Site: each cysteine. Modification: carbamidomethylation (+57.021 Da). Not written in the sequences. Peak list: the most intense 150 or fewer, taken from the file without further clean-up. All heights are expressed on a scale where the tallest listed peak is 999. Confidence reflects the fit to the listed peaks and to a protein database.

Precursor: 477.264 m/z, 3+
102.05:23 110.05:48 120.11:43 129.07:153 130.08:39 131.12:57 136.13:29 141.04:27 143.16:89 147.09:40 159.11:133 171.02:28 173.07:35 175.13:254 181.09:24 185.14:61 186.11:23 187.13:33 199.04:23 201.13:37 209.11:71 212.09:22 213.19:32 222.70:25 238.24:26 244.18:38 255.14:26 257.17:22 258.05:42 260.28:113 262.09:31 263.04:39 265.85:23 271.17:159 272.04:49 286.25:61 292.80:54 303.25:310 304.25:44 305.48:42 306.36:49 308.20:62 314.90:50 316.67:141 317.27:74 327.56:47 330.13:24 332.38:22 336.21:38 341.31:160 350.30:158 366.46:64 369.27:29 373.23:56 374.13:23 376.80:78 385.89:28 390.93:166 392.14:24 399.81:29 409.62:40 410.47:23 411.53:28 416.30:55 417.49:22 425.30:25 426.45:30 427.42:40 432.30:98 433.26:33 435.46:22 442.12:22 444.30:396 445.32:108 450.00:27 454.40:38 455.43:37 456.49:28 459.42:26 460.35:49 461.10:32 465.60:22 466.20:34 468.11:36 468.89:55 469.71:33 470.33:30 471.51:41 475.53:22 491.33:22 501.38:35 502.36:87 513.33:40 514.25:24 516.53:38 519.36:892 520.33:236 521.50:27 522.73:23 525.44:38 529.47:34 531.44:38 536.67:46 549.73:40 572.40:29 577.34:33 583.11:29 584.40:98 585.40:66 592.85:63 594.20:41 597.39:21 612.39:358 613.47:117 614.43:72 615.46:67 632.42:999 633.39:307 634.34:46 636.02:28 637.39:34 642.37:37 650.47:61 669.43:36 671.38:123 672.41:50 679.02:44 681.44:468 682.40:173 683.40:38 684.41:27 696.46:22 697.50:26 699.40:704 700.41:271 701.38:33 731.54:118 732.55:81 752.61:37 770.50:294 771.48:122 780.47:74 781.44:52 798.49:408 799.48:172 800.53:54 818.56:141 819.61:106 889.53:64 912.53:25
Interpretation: TRDAPASVLSEKR
Posterior probability: 99%
Modifications: none
Calculated mass: 1428.7685 Da
Explained intensity: 58%
Cleavages seen: 10 of 12
Protein match: Formation of crista junctions protein 1 (TGME49_213670, S8F910)
Position in protein: 299-311
Protein's organism: Toxoplasma gondii
Order taken from the database: T1-D3
Matched peaks: 175.13 -> y1; 260.28 -> y4++; 271.17 -> b5++; 303.25 -> y2; 316.67 -> y5++; 341.31 -> b7-H2O++; 350.30 -> b7++; 373.23 -> b3; 390.93 -> b8-H2O++; 432.30 -> y3; 433.26 -> y3 isotope; 444.30 -> b4; 502.36 -> y4-NH3; 519.36 -> y4; 520.33 -> y4 isotope; 612.39 -> b6; 613.47 -> b6 isotope; 632.42 -> y5; 633.39 -> y5 isotope; 681.44 -> b7-H2O; 682.40 -> b7-H2O isotope; 699.40 -> b7; 700.41 -> b7 isotope; 731.54 -> y6; 798.49 -> b8; 799.48 -> b8 isotope; 818.56 -> y7; 889.53 -> y8

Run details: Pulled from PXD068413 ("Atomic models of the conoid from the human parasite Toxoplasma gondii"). The analysed material came from Toxoplasma gondii. Proteins were proteolysed with trypsin. Instrument of acquisition: Orbitrap Eclipse. Fragments were measured at unit resolution, so match them within 0.5 m/z.